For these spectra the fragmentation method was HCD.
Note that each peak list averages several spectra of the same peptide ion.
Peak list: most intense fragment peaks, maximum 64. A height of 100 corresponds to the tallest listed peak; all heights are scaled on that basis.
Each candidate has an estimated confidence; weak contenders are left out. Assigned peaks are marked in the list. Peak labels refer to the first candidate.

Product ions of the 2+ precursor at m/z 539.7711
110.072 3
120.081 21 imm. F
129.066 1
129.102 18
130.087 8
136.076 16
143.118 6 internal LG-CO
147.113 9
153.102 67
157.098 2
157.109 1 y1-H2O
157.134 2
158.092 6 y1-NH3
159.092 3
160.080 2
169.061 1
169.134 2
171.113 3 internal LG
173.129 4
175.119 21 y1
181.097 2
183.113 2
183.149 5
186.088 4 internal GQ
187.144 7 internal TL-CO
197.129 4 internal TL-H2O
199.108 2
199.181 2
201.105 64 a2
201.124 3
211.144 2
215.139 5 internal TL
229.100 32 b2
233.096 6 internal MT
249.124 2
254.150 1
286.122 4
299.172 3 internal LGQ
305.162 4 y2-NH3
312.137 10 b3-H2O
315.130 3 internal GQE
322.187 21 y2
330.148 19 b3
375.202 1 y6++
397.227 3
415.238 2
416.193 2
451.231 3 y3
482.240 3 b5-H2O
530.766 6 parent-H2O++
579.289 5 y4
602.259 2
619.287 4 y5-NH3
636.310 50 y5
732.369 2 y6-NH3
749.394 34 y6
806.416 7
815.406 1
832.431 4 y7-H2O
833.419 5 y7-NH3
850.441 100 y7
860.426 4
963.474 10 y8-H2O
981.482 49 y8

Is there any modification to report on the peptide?
No, none.

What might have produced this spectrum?
PMTLGQEFR
Assignment confidence: firm, 99%
Competing matches: none close

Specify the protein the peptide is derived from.
Aspartate ammonia-lyase (aspA, P0AC38), residues 197 to 205.

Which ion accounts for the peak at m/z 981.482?
m/z 981.482 is identified as y8, representing the last 8 residues (MTLGQEFR), charge 1+.

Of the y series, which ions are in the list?
y1, y2, y3, y4, y5, y6, y7 and y8.